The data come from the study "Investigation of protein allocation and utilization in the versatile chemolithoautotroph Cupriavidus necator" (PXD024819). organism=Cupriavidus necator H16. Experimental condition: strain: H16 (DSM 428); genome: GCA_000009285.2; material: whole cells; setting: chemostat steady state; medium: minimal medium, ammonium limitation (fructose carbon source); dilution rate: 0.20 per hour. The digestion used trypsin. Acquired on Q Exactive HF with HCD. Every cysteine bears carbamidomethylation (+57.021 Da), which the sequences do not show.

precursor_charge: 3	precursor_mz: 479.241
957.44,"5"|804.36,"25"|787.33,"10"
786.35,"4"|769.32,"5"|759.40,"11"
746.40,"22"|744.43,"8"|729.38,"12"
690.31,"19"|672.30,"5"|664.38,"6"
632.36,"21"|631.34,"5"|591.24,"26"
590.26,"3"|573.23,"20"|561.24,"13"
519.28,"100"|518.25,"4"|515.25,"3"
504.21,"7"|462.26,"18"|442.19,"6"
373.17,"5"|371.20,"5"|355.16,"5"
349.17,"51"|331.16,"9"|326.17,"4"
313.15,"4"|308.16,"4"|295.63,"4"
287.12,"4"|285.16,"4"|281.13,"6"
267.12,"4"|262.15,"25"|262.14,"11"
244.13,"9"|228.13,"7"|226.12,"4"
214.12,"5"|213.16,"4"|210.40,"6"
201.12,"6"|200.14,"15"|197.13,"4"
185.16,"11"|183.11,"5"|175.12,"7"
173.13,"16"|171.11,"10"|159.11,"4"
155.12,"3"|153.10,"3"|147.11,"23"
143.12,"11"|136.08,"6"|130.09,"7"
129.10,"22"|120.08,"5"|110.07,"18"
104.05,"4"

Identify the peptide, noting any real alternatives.
KN(deam)EMSVNIGISDK
Probability: 98%

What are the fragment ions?
y1 = 147.11; y2 = 262.14; y3 = 349.17; y4 = 462.26; y5 = 519.28; y6 = 632.36; y7 = 746.40; b2 = 244.13; b3 = 373.17; b4 = 504.21; b5 = 591.24; b6 = 690.31; b7 = 804.36; y1-H2O = 129.10; y1-NH3 = 130.09; y3-H2O = 331.16; y7-NH3 = 729.38; b2-H2O = 226.12; b3-H2O = 355.16; b5-H2O = 573.23; b5-H2O++ = 287.12; b6-H2O = 672.30; b7-H2O = 786.35; b7-NH3 = 787.33; b9-NH3 = 957.44; internal IG-CO = 143.12; internal IG = 171.11; internal IS-CO = 173.13; internal IS-H2O = 183.11; internal NI-CO = 200.14; internal IS = 201.12; internal VN = 214.12; internal NI = 228.13; internal NIG = 285.16; immonium M = 104.05